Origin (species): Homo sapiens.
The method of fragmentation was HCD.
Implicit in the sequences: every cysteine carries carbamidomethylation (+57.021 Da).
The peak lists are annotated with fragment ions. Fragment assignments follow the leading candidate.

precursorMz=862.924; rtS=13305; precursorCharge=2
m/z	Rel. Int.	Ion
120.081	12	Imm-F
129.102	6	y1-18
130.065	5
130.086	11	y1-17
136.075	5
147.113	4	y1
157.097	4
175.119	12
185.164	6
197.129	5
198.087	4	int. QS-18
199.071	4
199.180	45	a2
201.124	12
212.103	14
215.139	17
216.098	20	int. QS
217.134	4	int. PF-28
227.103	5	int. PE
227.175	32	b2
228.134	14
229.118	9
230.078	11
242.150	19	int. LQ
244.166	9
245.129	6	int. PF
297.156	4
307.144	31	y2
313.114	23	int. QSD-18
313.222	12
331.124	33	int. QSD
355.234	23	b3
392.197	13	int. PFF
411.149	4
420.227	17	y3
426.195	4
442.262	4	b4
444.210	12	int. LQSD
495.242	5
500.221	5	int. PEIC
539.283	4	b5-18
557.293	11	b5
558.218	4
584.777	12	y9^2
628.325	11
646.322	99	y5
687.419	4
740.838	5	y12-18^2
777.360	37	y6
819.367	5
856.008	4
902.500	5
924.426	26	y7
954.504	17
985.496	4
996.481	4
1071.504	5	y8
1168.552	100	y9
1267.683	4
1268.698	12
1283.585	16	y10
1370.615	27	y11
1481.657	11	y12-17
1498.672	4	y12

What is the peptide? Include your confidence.
LLQSDPFFMPEICK
Confidence: 99%

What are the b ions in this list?
b2, b3, b4 and b5.

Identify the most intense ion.
The peak at m/z 1168.552 is y9: the last 9 residues (PFFMPEICK), charge 1+.

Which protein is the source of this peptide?
Zinc finger CCCH-type antiviral protein 1 (ZC3HAV1, Q7Z2W4), residues 138 to 151.

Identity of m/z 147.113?
m/z 147.113 corresponds to y1, i.e. the last residue (K), charge 1+.